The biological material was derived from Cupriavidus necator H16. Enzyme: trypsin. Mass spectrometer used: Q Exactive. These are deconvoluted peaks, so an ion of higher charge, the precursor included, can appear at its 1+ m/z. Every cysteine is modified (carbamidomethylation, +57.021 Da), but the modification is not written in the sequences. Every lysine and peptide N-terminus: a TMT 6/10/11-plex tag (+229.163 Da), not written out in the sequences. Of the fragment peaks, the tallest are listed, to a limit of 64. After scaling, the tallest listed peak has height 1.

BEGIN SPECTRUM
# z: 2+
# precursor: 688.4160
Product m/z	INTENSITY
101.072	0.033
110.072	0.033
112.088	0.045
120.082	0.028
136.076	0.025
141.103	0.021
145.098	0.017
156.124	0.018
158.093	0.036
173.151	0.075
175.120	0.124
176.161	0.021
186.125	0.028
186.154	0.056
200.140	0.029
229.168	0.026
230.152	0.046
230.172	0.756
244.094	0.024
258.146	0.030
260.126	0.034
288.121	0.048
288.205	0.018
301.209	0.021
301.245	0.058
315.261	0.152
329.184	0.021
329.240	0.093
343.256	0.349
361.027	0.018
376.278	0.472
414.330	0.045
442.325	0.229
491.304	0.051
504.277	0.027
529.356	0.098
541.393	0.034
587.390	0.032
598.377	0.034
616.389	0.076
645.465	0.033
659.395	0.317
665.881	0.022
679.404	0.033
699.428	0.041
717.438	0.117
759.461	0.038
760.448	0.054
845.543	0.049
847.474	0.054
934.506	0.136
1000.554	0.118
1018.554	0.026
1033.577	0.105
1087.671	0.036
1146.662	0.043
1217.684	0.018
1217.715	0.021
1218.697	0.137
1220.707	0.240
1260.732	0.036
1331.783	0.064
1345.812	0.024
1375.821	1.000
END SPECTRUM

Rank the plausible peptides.
LVSSTPADK
Conf.: 0.99

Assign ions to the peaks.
{"230.172": "cleaved tag", "315.261": "a1", "343.256": "b1", "376.278": "y1", "414.330": "a2", "442.325": "b2", "491.304": "y2", "529.356": "b3", "598.377": "b4-18", "616.389": "b4", "659.395": "y4", "679.404": "precursor-18^2", "699.428": "b5-18", "717.438": "b5", "760.448": "y5", "847.474": "y6", "934.506": "y7", "1000.554": "b8", "1033.577": "y8", "1375.821": "precursor"}

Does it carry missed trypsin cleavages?
None were missed.

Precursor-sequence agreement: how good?
The theoretical m/z is 688.4135, which gives an error of +3.6 ppm.